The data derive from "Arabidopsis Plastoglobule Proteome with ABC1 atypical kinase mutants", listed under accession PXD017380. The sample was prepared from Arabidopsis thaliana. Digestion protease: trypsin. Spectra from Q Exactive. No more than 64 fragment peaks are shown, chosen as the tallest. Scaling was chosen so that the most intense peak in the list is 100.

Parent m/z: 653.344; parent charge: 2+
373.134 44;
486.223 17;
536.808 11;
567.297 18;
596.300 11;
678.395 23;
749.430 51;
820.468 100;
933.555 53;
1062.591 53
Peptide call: NEEIAAFLDKR (very high)
Modified residues: none; Chemical formula: C57H92N16O19; Explained intensity: 90%; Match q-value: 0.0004; Neutral mass: 1304.673 Da; Residues whose order the peaks leave open: N1-E2, F7-R11
Peak identities:
373.134 44 <b3>;
486.223 17 <b4>;
536.808 11 <none>;
567.297 18 <none>;
596.300 11 <none>;
678.395 23 <y5>;
749.430 51 <y6>;
820.468 100 <y7>;
933.555 53 <y8>;
1062.591 53 <y9>